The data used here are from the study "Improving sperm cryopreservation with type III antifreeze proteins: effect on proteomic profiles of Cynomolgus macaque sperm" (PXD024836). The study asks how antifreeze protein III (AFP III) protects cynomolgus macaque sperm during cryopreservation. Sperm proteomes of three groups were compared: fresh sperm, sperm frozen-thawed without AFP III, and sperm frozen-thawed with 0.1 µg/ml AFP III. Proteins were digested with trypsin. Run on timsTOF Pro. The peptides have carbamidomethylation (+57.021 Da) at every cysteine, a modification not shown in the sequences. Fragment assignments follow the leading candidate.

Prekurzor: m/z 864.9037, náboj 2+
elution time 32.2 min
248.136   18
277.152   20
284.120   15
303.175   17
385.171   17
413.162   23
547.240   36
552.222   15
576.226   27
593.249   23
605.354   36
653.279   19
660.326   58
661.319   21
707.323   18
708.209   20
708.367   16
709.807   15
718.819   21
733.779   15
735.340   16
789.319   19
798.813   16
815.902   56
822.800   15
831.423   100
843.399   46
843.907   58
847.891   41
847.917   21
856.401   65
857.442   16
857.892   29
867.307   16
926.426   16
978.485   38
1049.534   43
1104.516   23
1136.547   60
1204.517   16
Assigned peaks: y4 (547.240), y5 +L (660.326), y6 +K[+43.0058] (831.423), y7 +F (978.485), y8 +A (1049.534), y9 +S (1136.547), b5 (593.249), b3-NH3 (284.120), b4-NH3 (413.162), b5-NH3 (576.226), parent-NH3^2 (856.401)
Putative peptide: QTAEYSAFK[+43.0058]LENER (40%)
Neutral mass: 1727.793 Da